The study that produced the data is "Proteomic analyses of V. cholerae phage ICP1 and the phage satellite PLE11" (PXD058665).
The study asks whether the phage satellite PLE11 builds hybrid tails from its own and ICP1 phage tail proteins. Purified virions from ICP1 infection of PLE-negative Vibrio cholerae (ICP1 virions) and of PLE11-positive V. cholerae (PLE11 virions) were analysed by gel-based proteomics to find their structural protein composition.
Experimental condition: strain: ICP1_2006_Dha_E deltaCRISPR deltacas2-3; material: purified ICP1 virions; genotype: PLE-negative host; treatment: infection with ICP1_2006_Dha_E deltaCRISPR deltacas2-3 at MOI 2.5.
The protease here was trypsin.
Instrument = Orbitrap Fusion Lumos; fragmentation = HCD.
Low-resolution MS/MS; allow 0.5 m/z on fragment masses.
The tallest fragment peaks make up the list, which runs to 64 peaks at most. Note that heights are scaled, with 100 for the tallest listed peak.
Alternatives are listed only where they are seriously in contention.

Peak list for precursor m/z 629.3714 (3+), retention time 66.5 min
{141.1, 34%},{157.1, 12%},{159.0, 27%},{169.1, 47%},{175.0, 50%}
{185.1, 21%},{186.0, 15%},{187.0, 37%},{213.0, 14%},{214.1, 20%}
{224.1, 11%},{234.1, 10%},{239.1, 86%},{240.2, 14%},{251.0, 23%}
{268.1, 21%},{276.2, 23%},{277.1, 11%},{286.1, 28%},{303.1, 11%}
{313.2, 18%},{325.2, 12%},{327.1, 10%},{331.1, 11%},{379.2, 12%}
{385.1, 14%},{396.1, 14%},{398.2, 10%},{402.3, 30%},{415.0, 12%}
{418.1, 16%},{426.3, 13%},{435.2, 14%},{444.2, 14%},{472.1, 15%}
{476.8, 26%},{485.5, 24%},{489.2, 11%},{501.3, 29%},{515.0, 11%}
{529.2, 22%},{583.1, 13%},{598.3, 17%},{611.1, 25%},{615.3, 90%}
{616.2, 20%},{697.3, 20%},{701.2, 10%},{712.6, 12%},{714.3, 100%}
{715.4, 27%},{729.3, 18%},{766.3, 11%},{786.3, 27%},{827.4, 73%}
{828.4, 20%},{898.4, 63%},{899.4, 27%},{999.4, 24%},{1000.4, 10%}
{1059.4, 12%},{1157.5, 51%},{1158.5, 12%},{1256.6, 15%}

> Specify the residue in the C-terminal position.
Arginine (R)

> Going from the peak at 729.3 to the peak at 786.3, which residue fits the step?
The step is 57.0; glycine (G) has residue mass 57.0 and matches it.

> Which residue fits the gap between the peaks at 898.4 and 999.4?
They sit 101.0 apart, and that matches threonine (T) (residue mass 101.0).

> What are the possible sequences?
1. GEFKPAVGTTALVNVVKR 99%

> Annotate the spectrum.
a2 159.0, y1 175.0, b2 187.0, y2-NH3 286.1, y2 303.1, y3-NH3 385.1, y3 402.3, b9-H2O 2+ 435.2, b9 2+ 444.2, y4 501.3, y5-NH3 598.3, y5 615.3, y5 M+1 616.2, y6-NH3 697.3, y6 714.3, y6 M+1 715.4, b7 729.3, b8 786.3, y7 827.4, y7 M+1 828.4, y8 898.4, y8 M+1 899.4, y9 999.4, y9 M+1 1000.4, b11 1059.4, y11 1157.5, y11 M+1 1158.5, y12 1256.6

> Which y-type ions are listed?
y1, y2, y3, y4, y5, y6, y7, y8, y9, y11 and y12.